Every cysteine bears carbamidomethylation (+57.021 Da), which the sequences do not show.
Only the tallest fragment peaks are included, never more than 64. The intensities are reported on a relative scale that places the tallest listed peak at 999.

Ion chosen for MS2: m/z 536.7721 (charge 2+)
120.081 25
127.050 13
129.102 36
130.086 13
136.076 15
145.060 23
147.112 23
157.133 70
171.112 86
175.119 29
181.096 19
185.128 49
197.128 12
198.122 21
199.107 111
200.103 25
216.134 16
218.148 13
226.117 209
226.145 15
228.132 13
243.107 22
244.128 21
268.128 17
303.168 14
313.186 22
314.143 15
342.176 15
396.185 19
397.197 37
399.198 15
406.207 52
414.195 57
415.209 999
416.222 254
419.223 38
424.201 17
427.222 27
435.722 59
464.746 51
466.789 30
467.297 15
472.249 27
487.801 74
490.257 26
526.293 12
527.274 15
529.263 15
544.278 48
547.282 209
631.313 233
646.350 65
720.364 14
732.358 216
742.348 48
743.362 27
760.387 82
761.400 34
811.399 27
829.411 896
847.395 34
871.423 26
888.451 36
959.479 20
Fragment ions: 127.050 (b2-H2O), 145.060 (b2), 171.112 (int(PT-CO)), 175.119 (y1), 181.096 (int(PT-H2O)), 197.128 (int(VP)), 199.107 (int(PT)), 216.134 (a3), 226.117 (b3-H2O), 244.128 (b3), 399.198 (y4-NH3), 406.207 (y8-H2O^2), 414.195 (int(PTSQ)), 415.209 (y8^2), 416.222 (y4), 464.746 (y9^2), 529.263 (b6), 544.278 (y5), 631.313 (y6), 732.358 (y7), 811.399 (b9), 829.411 (y8)
Top hit: GSVPTSQPGSR, secure, 99%
Modifications: none | Formula: C43H73N15O17 | Theoretical neutral mass: 1071.5309 Da | Error: -1.2 ppm | Backbone bonds with an ion: 8 of 10 | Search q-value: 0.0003 | From protein: Protein CLASP-2 (cls-2, P32744) | Position in protein: 367-377 | Observed mass: 1071.530 Da

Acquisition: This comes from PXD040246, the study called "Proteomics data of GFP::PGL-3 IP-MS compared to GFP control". The sample was taken from Caenorhabditis elegans. Sample conditions: material: embryos; treatment: heat stress (26 °C); extract: GFP-Trap immunoprecipitation. enzyme=trypsin. Instrument used: Orbitrap Exploris 480. Fragmentation used: HCD.